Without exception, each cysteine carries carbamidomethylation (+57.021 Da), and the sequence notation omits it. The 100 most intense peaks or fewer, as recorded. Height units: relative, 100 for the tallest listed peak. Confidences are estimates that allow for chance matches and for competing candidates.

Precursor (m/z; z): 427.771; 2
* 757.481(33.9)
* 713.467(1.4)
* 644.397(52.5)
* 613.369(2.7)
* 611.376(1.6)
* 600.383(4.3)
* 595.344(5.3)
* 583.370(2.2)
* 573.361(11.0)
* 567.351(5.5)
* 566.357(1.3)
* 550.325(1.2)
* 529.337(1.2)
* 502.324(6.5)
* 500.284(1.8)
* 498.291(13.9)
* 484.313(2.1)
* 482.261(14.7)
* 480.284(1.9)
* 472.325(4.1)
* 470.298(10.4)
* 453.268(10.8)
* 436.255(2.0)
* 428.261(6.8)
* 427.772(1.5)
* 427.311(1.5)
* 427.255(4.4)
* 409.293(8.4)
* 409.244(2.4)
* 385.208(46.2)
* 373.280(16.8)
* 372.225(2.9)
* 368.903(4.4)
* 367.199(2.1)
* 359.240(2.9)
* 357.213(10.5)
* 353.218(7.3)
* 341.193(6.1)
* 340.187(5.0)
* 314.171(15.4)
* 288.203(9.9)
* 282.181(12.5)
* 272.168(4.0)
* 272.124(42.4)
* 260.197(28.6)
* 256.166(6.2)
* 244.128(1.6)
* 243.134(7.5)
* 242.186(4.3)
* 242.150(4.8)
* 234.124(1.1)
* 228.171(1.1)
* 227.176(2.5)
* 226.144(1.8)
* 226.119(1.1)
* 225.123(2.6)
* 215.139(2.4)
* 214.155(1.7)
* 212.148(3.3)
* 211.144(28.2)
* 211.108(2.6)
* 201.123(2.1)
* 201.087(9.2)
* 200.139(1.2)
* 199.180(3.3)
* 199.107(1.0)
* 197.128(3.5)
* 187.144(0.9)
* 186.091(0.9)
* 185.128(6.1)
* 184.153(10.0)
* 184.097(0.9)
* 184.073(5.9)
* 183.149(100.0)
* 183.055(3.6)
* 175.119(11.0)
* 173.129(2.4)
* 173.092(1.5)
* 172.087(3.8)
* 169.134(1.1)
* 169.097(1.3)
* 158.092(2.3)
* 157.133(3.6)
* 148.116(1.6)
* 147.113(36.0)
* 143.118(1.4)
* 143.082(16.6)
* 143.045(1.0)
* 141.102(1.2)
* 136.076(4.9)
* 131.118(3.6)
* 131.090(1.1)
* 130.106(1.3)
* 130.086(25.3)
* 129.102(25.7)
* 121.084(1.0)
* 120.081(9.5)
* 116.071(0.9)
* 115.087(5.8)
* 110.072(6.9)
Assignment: PLAAELLK [99%]
PTMs: none | Calculated monoisotopic mass: 853.5273 Da | Bond coverage: 7 of 7 | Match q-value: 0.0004 | Termini: one end was not made by the enzyme | Order not fixed by the main ion series: none
Explained peaks: 147.11 y1, 260.20 y2, 373.28 y3, 502.32 y4, 573.36 y5, 644.40 y6, 757.48 y7, 211.14 b2, 282.18 b3, 353.22 b4, 482.26 b5, 595.34 b6, 129.10 y1-H2O, 130.09 y1-NH3, 242.19 y2-H2O, 484.31 y4-H2O, 183.15 a2, 567.35 a6, 427.77 precursor^2, 115.09 internal-AA-CO, 143.08 internal-AA, 157.13 internal-LA-CO, 173.09 internal-AE-CO, 185.13 internal-LA, 199.18 internal-LL-CO, 201.09 internal-AE, 215.14 internal-EL-CO, 225.12 internal-EL-H2O, 227.18 internal-LL, 243.13 internal-EL, 256.17 internal-LAA, 272.12 internal-AAE, 314.17 internal-AEL, 385.21 internal-LAAE, 427.26 internal-AELL, 130.11 y1-H2O 13C, 131.09 y1-NH3 13C, 148.12 y1 13C, 184.15 a2 13C, 212.15 b2 13C

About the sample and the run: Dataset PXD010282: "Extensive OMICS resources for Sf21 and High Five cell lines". The study covers Spodoptera frugiperda and Trichoplusia ni. Sample conditions: strain: Sf21; material: cells; extract: tryptic peptides, high pH reversed-phase prefractionated; method: MaxQuant Andromeda peak list, HCD FTMS. Proteins were subjected to digestion with trypsin. Multiply charged fragments may be listed at their singly charged m/z, since the data were charge-deconvoluted.